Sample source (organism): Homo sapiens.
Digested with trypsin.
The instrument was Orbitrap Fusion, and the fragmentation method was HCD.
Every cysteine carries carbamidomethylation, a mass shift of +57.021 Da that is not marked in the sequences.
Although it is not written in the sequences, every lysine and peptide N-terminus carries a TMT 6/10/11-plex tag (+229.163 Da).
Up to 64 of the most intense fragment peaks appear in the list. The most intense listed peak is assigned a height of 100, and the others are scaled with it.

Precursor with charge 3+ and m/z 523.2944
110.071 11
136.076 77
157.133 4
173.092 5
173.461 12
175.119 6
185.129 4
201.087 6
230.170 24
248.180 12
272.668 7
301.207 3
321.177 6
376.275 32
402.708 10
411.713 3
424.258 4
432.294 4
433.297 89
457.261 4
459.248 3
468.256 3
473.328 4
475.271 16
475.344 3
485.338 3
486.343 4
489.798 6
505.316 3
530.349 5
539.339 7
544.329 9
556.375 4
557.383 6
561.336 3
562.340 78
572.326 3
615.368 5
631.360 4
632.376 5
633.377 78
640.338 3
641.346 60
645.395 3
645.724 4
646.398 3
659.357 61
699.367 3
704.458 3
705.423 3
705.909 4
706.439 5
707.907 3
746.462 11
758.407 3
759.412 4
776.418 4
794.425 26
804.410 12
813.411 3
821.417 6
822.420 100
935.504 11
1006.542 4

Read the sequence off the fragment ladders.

The 3+ precursor at m/z 523.2944 corresponds to a neutral mass of 1566.861 Da.

y ions read from the C-terminal end; the starting point is water plus a proton (19.018):
y1 376.275: +357.257 = K(+229.16)
y2 433.297: +57.022 = G
y3 562.340: +129.043 = E
y4 633.377: +71.037 = A
y5 746.462: +113.085 = L/I
Remainder from the last y ion to MH+: 821.41 = residues not identified by this step

b ions in order from the N-terminus, measured from a proton (1.007):
b1 301.207: +300.200 = A with the terminal +229.16
b3 475.271: +174.064 = a mass that would fit S + S
b4 572.326: +97.055 = P
b5 659.357: +87.031 = S
b6 822.420: +163.063 = Y
b7 935.504: +113.084 = L/I
b8 1006.542: +71.038 = A
Subtracting water and the last b ion from MH+: 543.32 = residues not identified by this step

Combined: A[174.064 Da]PSYLAEGK. These steps give only the mass of each gap. Read L as L or I.

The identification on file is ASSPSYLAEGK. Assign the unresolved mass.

174.064: SS, 174.064 by calculation
Calculated mass 1566.866 Da; observed 1566.861 Da.

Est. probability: 0.99
Peak labels: 822.420 b6 | 433.297 y2 | 562.340 y3 | 633.377 y4 | 136.076 Y immonium | 659.357 b5 | 641.346 b5-H2O | 376.275 y1 | 794.425 a6 | 230.170 intact tag | 475.271 b3 | 804.410 b6-H2O | 746.462 y5 | 935.504 b7 | 544.329 y3-H2O | 272.668 y3-H2O 2+ | 201.087 int(AE) | 173.092 int(AE-CO) | 615.368 y4-H2O | 631.360 a5 | 457.261 b3-H2O | 1006.542 b8 | 185.129 int(LA) | 157.133 int(LA-CO) | 301.207 b1 | 572.326 b4